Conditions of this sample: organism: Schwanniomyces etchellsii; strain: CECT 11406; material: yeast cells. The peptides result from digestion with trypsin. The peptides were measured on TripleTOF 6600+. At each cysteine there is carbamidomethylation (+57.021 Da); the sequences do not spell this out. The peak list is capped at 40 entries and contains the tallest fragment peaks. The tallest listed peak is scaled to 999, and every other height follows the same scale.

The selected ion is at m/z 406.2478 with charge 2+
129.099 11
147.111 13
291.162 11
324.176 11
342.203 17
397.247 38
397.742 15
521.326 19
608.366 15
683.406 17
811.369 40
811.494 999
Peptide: RKHVSGK, probable, 90%
Modifications: none
Formula: C34H62N14O9
Calculated monoisotopic mass: 810.4824 Da
Precursor error: -1.7 ppm
Intensity explained: 92%
Neutral mass: 810.481 Da
Stretches of unproven order: R1-V4
Peak annotations: 147.111 [y1], 291.162 [y3], 521.326 [b4], 608.366 [b5], 397.247 [precursor-H2O++], 397.742 [precursor-NH3++], 811.494 [precursor]